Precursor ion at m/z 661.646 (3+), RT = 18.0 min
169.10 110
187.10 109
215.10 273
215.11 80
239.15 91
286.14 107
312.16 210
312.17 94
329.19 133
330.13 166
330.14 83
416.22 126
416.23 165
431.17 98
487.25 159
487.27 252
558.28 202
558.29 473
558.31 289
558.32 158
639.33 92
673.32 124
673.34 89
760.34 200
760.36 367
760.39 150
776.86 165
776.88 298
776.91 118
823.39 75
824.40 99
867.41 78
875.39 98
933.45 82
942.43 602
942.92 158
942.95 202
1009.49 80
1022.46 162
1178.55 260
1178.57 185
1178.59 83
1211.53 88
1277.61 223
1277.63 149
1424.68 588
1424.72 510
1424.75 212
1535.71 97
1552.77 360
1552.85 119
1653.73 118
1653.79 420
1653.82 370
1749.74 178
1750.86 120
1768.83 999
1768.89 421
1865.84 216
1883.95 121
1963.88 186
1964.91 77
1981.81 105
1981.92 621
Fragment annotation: 1768.83 [y16], 942.43 [y17²⁺], 1424.68 [y13], 558.29 [y6], 1653.79 [y15], 760.36 [y8], 1552.77 [y14], 776.88 [y14²⁺], 215.10 [b2], 1178.55 [y11], 487.27 [y5], 1865.84 [y17-H2O], 312.16 [y3-NH3], 942.95 [y17²⁺ 13C], 330.13 [b3], 416.23 [y4], 1022.46 [y10], 1277.63 [y12], 329.19 [y3], 673.32 [y7], 1750.86 [y16-H2O], 187.10 [a2], 875.39 [y9], 431.17 [b4], 1535.71 [y14-NH3], 639.33 [y12²⁺], 933.45 [y17-H2O²⁺], 215.11 [y2-NH3], 867.41 [b16-H2O²⁺]
Interpretation: VDDTQFVRFDSDAASPRG (prob. 99%)
Molecular formula: C84H127N25O31 | Calculated mass: 1981.9130 Da | Matched intensity: 54% | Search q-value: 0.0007 | Protein: HLA class I histocompatibility antigen, C alpha chain (HLA-C, P10321) | Protein positions: 52-69 | Taxon: Homo sapiens | Measured neutral mass: 1981.916 Da | Residues whose order the peaks leave open: P16-G18

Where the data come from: Species sampled: Homo sapiens. The sample: run type: fraction series; strain: IHW09031; material: HLA-homozygous B lymphoblastoid cells; medium: RPMI with 15% fetal bovine serum and sodium pyruvate; extract: HLA-DQ-bound peptides (SPVL3 antibody affinity eluate); fraction: RP-HPLC fraction 20. The experiment did not involve protease digestion of the sample. For these measurements the instrument was TripleTOF 5600.